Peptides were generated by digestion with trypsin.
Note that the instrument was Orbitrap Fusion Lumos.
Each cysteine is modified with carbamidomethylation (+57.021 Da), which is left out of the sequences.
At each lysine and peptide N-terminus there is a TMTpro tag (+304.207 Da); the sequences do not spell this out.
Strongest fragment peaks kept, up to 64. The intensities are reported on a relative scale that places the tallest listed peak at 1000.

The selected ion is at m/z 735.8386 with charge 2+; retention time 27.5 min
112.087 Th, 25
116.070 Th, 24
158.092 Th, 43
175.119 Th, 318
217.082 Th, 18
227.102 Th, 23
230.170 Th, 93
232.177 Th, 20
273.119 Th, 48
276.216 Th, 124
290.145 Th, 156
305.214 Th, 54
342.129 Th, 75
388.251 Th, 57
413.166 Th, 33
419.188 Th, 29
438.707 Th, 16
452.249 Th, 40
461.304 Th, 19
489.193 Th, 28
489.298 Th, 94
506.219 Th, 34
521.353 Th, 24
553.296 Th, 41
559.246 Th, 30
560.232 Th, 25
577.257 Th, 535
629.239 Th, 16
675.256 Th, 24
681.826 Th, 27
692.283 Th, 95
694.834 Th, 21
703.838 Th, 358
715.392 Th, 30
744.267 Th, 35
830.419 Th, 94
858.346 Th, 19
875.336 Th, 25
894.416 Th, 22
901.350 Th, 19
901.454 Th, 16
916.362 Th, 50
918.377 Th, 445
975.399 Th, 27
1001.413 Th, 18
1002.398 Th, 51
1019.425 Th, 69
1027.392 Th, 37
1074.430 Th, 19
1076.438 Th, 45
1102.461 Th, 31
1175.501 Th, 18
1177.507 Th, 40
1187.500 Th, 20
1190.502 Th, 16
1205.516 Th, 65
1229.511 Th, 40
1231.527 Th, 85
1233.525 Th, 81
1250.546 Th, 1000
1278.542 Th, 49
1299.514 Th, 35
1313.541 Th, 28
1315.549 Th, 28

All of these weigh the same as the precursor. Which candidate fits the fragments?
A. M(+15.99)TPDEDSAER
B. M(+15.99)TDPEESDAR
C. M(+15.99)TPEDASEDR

Best fit: C

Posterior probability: 99%
Peaks accounted for: immonium R-NH3 = 112.087 | y1-NH3 = 158.092 | y1 = 175.119 | internal SE = 217.082 | internal PE = 227.102 | y2-NH3 = 273.119 | y2 = 290.145 | whole tag = 305.214 | internal PED = 342.129 | internal PEDA = 413.166 | y3 = 419.188 | b1 = 452.249 | y4-NH3 = 489.193 | b2-CH4SO = 489.298 | y4 = 506.219 | b2 = 553.296 | y5-H2O = 559.246 | y5-NH3 = 560.232 | y5 = 577.257 | internal PEDASE = 629.239 | y6-NH3 = 675.256 | y6 = 692.283 | precursor-CH4SO(2+) = 703.838 | b4-CH4SO = 715.392 | b5-CH4SO = 830.419 | b5 = 894.416 | y8-NH3 = 901.350 | b6-CH4SO = 901.454 | y8 = 918.377 | y9-H2O = 1001.413 | y9-NH3 = 1002.398 | y9 = 1019.425 | b9-H2O = 1278.542